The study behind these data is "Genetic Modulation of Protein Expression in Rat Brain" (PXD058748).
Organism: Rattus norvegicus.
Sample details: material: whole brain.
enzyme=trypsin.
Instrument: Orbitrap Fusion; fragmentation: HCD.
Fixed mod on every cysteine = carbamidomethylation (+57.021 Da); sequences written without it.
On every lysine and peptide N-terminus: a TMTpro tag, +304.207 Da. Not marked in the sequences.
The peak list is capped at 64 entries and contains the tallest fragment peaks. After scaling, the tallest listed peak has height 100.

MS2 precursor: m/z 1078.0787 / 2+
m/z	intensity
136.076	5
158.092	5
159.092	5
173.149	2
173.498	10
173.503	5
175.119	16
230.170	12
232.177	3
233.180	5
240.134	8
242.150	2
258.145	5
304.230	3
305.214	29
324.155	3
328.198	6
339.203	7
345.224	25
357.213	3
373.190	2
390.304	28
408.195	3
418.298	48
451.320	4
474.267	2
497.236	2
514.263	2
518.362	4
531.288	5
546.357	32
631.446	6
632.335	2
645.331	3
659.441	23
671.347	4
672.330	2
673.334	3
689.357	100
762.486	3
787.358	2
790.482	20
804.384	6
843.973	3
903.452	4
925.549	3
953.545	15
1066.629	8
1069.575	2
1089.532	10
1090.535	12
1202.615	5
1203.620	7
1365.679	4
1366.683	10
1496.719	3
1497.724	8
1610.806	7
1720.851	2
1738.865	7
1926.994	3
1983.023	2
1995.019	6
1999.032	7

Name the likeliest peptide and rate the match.
IQLMYIWVDGTGEGLR
Probability correct: 99%

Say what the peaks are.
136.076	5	imm(Y)
158.092	5	y(1)-17
159.092	5	imm(W)
173.149	2	?
173.498	10	?
173.503	5	?
175.119	16	y(1)
230.170	12	?
232.177	3	?
233.180	5	?
240.134	8	?
242.150	2	internal-QL
258.145	5	?
304.230	3	?
305.214	29	tag ion
324.155	3	?
328.198	6	y(3)-17
339.203	7	?
345.224	25	y(3)
357.213	3	?
373.190	2	internal-QLM
390.304	28	a(1)
408.195	3	internal-LMY
418.298	48	b(1)
451.320	4	?
474.267	2	y(4)
497.236	2	?
514.263	2	y(5)-17
518.362	4	a(2)
531.288	5	y(5)
546.357	32	b(2)
631.446	6	a(3)
632.335	2	y(6)
645.331	3	?
659.441	23	b(3)
671.347	4	y(7)-18
672.330	2	y(7)-17
673.334	3	?
689.357	100	y(7)
762.486	3	a(4)
787.358	2	y(8)-17
790.482	20	b(4)
804.384	6	y(8)
843.973	3	?
903.452	4	y(9)
925.549	3	a(5)
953.545	15	b(5)
1066.629	8	b(6)
1069.575	2	precursor-17^2+
1089.532	10	y(10)
1090.535	12	y(10) isotope
1202.615	5	y(11)
1203.620	7	y(11) isotope
1365.679	4	y(12)
1366.683	10	?
1496.719	3	y(13)
1497.724	8	?
1610.806	7	?
1720.851	2	?
1738.865	7	?
1926.994	3	?
1983.023	2	?
1995.019	6	?
1999.032	7	?